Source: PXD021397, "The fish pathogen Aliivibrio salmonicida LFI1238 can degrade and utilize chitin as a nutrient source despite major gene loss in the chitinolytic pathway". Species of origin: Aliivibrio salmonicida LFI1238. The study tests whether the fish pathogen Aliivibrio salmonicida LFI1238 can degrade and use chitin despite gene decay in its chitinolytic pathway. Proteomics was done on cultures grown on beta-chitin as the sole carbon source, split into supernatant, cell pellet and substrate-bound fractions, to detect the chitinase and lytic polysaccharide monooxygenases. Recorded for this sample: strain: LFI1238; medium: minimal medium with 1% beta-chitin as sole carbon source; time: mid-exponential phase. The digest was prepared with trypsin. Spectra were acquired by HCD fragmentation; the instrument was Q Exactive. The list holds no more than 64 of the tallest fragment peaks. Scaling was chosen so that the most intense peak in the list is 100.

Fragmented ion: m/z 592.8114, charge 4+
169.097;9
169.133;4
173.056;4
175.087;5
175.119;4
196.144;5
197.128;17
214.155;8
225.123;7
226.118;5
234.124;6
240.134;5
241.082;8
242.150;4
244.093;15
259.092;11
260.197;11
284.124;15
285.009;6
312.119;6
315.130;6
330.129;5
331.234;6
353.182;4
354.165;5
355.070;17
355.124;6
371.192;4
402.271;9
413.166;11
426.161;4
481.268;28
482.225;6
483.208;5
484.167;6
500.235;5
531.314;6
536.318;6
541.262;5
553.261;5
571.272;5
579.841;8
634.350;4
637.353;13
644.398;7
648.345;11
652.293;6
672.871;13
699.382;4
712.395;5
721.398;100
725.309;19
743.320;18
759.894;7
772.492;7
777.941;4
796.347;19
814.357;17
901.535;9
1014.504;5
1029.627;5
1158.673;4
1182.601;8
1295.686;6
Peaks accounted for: {"260.20": "y2", "331.23": "y3", "402.27": "y4", "531.31": "y5", "644.40": "y6", "772.49": "y7", "901.54": "y8", "1029.63": "y9", "1158.67": "y10", "579.84": "y10++", "637.35": "y11++", "672.87": "y12++", "721.40": "y13++", "481.27": "y13+++", "777.94": "y14++", "242.15": "b2", "371.19": "b3", "500.24": "b4", "571.27": "b5", "743.32": "b7", "814.36": "b8", "712.40": "y13-H2O++", "225.12": "b2-NH3", "353.18": "b3-H2O", "354.17": "b3-NH3", "482.23": "b4-H2O", "483.21": "b4-NH3", "553.26": "b5-H2O", "725.31": "b7-H2O", "796.35": "b8-H2O", "214.16": "a2", "169.10": "int(PA)", "173.06": "int(GD)", "241.08": "int(EE-H2O)", "244.09": "int(AGD)", "259.09": "int(EE)", "284.12": "int(PAD)", "312.12": "int(EEA-H2O)", "315.13": "int(AGDA)", "330.13": "int(EEA)", "413.17": "int(PADE)", "541.26": "int(PADEK)"}
Best match: QIEEAGDALPADEKEKIEAAIK (firm, 99%)
Modifications: none
Molecular formula: C102H170N26O38
Calculated mass: 2367.2169 Da
Precursor mass error: -0.2 ppm
Intensity explained: 76%
Backbone bonds with an ion: 18 of 21
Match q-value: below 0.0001
From protein: Chaperone protein DnaK (dnaK, B6EKA1)
Protein positions: 548-569
Species: Aliivibrio salmonicida
Order not fixed by the main ion series: Q1-I2, G6-D7, I21-K22